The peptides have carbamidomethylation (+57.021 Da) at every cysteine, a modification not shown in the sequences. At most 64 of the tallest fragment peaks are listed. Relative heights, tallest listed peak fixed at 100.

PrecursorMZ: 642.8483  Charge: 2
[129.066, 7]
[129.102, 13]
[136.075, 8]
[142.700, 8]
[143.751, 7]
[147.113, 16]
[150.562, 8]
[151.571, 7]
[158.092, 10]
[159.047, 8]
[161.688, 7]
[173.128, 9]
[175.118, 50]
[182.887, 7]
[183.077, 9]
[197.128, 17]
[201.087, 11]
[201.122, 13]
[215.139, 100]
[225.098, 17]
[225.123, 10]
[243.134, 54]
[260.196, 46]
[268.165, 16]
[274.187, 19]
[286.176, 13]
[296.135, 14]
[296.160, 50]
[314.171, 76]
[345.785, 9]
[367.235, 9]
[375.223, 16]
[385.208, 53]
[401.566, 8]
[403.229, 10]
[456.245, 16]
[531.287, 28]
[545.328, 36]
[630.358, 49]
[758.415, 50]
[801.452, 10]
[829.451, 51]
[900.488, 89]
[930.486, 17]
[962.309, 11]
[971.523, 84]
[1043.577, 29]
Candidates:
#1 [Acetyl]-ASLAAAQVQEVR: 0.50
#2 [Acetyl]-ASIAAAQVQEVR: 0.50
The sequence fits with Ile and with Leu.
What each peak is, assuming the first: 158.09 is y1-NH3; 173.13 is internal SL-CO; 175.12 is y1; 183.08 is b2-H2O; 201.09 is b2; 201.12 is internal SL; 274.19 is y2; 286.18 is a3; 296.16 is b3-H2O; 314.17 is b3; 385.21 is b4; 403.23 is y3; 456.25 is b5; 531.29 is y4; 630.36 is y5; 758.42 is y6; 829.45 is y7; 900.49 is y8; 971.52 is y9

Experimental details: Proteolysis: trypsin. The instrument in this experiment was Orbitrap Fusion.